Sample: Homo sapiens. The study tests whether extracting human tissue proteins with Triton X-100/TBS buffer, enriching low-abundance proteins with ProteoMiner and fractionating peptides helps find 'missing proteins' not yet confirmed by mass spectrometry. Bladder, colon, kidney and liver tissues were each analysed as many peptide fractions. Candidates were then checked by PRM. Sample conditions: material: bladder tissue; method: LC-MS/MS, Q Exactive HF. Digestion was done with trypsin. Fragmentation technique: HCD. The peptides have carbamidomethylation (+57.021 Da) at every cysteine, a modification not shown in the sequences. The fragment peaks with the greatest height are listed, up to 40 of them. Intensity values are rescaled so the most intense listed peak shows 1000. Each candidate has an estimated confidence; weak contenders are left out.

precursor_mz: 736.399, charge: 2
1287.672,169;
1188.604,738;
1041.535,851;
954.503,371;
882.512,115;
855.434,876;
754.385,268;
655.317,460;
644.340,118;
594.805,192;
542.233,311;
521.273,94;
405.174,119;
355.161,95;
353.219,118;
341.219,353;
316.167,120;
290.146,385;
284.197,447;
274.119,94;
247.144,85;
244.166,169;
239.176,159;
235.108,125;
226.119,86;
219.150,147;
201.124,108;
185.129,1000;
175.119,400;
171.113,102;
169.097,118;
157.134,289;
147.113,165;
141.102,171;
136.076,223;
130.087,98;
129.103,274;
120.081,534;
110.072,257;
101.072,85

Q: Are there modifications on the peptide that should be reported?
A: No, none to report.

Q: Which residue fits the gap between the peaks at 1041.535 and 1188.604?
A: Gap 147.069: phenylalanine (F), residue mass 147.068.

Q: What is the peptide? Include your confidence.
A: IAVFSVTVLHDDR
Probability: 0.99

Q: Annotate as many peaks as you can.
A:
y1+: 175.119
y2+: 290.146
y3+: 405.174
y4+: 542.233
y5+: 655.317
y6+: 754.385
y7+: 855.434
y8+: 954.503
y9+: 1041.535
y9++: 521.273
y10+: 1188.604
y10++: 594.805
y11+: 1287.672
y11++: 644.340
b2+: 185.129
b3+: 284.197
a2+: 157.134
AV internal: 171.113
VT internal: 201.124
VF-CO internal: 219.150
FS internal: 235.108
VF internal: 247.144
imm. H: 110.072
imm. F: 120.081

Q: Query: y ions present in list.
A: y1, y2, y3, y4, y5, y6, y7, y8, y9, y10 and y11.

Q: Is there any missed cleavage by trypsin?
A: Count: 0.

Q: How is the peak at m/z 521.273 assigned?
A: The m/z 521.273 peak is y9++, meaning the last 9 residues (SVTVLHDDR), charge 2+.